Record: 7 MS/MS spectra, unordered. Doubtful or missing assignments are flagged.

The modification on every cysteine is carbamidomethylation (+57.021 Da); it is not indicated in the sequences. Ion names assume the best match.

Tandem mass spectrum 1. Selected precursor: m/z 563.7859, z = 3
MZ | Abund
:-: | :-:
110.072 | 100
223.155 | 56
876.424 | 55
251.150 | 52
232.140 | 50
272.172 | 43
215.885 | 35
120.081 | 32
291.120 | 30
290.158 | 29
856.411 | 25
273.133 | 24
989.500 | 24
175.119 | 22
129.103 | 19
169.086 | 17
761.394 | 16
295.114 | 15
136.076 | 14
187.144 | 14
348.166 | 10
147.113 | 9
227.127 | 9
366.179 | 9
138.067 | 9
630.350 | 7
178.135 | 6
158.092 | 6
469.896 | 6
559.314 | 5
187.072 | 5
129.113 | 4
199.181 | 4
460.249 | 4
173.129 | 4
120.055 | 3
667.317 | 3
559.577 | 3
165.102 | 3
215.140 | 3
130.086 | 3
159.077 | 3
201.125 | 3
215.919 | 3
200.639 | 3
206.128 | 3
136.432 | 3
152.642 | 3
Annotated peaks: -
Leading candidate: not identified
Precursor neutral mass: 1688.336 Da

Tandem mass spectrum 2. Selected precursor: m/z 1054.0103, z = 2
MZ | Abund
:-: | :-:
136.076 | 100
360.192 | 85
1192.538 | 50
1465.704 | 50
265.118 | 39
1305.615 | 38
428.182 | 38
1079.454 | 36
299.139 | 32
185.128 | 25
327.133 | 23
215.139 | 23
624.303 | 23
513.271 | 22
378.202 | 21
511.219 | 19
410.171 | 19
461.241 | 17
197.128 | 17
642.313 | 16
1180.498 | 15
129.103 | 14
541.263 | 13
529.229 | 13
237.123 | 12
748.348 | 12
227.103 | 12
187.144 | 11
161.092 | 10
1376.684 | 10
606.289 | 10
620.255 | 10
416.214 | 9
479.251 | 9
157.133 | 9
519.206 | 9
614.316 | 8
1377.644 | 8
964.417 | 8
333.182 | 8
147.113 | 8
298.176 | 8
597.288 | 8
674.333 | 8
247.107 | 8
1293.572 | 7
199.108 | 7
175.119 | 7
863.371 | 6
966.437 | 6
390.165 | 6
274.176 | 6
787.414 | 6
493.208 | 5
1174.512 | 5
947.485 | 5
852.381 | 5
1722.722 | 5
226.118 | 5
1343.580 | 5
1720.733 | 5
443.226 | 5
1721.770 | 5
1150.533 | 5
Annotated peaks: -
Leading candidate: no confident match
Precursor neutral mass: 2106.006 Da

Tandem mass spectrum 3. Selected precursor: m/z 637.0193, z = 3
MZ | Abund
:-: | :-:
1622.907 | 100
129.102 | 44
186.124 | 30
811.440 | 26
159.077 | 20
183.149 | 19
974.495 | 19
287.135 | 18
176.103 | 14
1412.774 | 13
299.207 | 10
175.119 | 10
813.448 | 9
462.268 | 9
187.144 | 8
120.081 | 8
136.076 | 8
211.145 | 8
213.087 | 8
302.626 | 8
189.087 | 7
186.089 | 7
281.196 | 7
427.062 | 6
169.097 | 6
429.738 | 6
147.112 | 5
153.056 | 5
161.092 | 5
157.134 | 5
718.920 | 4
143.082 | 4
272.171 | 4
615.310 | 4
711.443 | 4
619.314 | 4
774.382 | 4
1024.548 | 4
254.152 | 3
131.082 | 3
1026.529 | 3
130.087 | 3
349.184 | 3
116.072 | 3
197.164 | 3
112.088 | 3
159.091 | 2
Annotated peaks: immonium R-NH3 112.088; immonium F 120.081; a2 131.082; b2 159.077; y1 175.119; y2 272.171; b3 287.135; y12 1412.774; y14 1622.907
Leading candidate: TGQPISNAVPIQQRFPR
Estimated probability: 40%
Lower-ranked matches: -
Precursor neutral mass: 1908.036 Da

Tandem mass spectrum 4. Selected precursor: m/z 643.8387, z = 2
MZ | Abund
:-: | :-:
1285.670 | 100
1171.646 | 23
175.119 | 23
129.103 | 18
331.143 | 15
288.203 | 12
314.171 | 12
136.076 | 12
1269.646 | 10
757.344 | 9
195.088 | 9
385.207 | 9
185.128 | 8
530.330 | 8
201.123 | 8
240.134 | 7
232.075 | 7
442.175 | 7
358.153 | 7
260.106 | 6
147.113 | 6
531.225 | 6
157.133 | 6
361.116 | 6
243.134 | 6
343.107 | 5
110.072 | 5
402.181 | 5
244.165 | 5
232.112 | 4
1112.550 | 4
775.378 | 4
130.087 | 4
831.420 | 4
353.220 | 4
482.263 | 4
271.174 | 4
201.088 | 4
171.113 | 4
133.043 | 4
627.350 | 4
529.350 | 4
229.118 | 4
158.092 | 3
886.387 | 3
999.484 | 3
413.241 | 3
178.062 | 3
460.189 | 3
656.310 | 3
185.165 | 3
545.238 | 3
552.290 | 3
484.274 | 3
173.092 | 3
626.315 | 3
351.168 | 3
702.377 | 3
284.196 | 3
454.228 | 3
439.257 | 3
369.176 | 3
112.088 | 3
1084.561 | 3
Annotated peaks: -
Leading candidate: unassigned
Precursor neutral mass: 1285.663 Da

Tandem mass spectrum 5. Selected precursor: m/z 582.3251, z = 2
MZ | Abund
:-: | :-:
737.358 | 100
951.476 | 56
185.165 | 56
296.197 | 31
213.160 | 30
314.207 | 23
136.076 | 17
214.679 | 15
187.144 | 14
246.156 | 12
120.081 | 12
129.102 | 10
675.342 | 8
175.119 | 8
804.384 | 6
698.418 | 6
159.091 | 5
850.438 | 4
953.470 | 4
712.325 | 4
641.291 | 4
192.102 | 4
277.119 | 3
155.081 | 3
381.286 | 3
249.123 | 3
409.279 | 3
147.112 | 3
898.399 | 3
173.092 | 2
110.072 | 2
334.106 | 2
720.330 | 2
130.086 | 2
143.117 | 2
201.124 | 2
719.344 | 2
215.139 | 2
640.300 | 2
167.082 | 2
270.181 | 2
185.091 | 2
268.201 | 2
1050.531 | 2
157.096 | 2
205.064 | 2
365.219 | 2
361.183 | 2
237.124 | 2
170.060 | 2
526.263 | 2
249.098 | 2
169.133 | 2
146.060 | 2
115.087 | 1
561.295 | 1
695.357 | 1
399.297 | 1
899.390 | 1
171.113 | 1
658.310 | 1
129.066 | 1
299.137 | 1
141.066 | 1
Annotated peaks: immonium Y 136.076; int PS-CO 157.096; int PS-H2O 167.082; y1 175.119; int PS 185.091; a2 185.165; int TI-CO 187.144; int VT 201.124; b2 213.160; int TI 215.139; b3-H2O 296.197; int PSN 299.137; b3 314.207; b4-H2O 409.279; y5 640.300; y6-H2O 719.344; y6-NH3 720.330; y6 737.358; y7 850.438
Leading candidate: LVTIPSNTYR
Estimated probability: 90%
Lower-ranked matches: -
Backbone bonds with an ion: 5 of 9; Protein: Peptide N-acetyl-beta-D-glucosaminyl asparaginase amidase A N-terminal domain-containing protein (LOC100827064, I1HJQ7); Precursor neutral mass: 1162.636 Da

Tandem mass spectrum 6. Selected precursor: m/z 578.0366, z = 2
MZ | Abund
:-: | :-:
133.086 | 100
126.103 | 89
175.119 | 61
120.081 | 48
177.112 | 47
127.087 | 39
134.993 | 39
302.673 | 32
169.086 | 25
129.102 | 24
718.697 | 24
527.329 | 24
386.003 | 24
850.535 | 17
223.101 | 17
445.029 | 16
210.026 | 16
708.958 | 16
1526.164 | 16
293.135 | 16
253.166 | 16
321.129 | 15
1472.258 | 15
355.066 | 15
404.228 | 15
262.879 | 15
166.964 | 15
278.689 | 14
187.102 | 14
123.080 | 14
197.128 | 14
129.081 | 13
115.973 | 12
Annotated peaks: -
Leading candidate: unidentified
Precursor neutral mass: 1154.059 Da

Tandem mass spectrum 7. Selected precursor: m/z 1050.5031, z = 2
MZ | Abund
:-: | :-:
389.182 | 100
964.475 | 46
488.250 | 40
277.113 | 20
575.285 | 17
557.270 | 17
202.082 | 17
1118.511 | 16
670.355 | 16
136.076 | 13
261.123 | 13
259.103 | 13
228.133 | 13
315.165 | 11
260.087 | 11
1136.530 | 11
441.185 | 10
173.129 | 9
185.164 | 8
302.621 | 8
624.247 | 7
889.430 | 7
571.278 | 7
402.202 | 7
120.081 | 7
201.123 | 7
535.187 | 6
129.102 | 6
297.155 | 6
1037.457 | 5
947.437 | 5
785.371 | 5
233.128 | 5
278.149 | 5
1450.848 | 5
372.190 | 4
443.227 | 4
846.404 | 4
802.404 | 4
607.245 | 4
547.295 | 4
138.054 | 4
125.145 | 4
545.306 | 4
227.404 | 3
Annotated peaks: -
Leading candidate: not identified
Precursor neutral mass: 2098.992 Da

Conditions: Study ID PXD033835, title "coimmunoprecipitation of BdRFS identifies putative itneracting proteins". Species of origin: Brachypodium distachyon. Enzyme used for proteolysis: trypsin. MS instrument: Q Exactive HF. Where isotope peaks gave a fragment's charge, it was converted to its singly charged m/z.